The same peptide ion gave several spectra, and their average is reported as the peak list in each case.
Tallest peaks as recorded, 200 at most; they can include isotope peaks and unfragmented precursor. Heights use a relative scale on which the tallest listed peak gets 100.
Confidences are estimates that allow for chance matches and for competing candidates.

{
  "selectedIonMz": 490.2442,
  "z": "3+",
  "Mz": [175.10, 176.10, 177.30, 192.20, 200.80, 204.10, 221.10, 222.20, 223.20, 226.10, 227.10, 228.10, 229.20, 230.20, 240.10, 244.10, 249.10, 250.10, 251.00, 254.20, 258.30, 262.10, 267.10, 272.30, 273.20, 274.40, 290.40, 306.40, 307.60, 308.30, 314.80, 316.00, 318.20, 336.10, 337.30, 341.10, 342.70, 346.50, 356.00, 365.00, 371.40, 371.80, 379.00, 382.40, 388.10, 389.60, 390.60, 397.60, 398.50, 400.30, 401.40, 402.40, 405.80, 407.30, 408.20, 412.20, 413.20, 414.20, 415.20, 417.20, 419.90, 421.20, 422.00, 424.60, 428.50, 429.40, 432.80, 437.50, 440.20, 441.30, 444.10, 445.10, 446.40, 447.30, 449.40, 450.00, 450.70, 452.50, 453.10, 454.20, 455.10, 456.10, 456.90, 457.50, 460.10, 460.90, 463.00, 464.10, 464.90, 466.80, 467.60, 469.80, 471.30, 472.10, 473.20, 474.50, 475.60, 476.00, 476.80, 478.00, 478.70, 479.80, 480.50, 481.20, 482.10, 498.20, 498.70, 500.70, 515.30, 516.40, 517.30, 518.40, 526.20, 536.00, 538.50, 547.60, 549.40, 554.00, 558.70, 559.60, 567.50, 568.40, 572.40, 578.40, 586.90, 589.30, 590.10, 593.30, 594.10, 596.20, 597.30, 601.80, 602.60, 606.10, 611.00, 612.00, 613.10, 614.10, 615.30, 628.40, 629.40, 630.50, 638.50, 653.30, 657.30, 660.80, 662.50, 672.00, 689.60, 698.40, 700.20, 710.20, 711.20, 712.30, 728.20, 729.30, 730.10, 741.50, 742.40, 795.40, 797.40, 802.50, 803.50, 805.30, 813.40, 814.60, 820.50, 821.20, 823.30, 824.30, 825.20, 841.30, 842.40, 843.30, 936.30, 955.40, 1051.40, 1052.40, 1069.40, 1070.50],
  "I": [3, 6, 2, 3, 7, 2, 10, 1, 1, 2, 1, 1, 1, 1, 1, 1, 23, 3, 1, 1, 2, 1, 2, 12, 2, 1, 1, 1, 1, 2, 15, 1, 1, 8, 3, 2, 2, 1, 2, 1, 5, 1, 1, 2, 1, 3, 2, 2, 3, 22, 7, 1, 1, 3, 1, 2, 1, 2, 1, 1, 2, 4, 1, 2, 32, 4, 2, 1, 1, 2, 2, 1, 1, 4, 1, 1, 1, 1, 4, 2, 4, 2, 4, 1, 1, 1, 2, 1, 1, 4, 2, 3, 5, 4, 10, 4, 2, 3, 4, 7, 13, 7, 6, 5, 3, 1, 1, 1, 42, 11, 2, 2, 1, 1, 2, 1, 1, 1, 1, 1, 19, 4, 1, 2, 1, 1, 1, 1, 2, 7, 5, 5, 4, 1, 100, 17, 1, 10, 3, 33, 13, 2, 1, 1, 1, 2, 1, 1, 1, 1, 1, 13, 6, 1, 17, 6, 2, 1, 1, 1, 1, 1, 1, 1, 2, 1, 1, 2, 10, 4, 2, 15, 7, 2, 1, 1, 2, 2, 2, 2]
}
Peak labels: 175.10 (y1); 272.30 (y2); 400.30 (y3); 515.30 (y4); 628.40 (y5); 314.80 (y5²⁺); 371.40 (y6²⁺); 428.50 (y7²⁺); 567.50 (y9²⁺); 611.00 (y10²⁺); 249.10 (b2); 336.10 (b3); 614.10 (b5); 728.20 (b6); 841.30 (b7); 421.20 (b7²⁺); 1069.40 (b9); 481.20 (b4-H2O); 596.20 (b5-H2O); 710.20 (b6-H2O); 823.30 (b7-H2O); 221.10 (a2); 401.40 (y3 M+1); 516.40 (y4 M+1); 629.40 (y5 M+1); 729.30 (b6 M+1); 842.40 (b7 M+1); 1070.50 (b9 M+1)
Rank 1: Q[-17.0265]HSYDNILDKPR 99%
Mods: cyclisation to pyroglutamate on Q1
Chemical formula: C64H97N19O21
Cleavages seen: 9 of 11
From protein: Glutamate receptor ionotropic, NMDA 2A (Grin2a, Q00959)
Location: 1289-1300
Protein's organism: Rattus norvegicus
Residues whose order the peaks leave open: Q1-H2, Y4-D5

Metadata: The sample comes from Rattus norvegicus. MS2 fragmentation method: CID. Fragment m/z values are accurate only to about 0.5.